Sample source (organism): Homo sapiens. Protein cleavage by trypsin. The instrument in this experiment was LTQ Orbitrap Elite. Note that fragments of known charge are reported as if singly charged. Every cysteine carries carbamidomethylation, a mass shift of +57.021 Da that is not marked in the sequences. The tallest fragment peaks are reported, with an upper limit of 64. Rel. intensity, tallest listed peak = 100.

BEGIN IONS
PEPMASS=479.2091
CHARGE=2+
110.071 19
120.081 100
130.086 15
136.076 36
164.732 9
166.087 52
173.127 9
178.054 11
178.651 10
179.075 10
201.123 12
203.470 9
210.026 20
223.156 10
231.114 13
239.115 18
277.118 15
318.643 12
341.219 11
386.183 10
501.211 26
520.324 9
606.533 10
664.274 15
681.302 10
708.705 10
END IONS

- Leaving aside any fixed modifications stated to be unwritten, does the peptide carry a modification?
  None.

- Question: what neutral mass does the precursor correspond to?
  Applying (m/z − 1.00728) × 2 yields 956.404 Da.

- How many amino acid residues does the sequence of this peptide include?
  It has 7 residues.

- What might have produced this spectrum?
  THFDYQF (confidence 98%)

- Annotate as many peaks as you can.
  110.071: immonium H
120.081: immonium F
136.076: immonium Y
166.087: y1
239.115: b2
277.118: y2-NH3
386.183: b3
501.211: b4
664.274: b5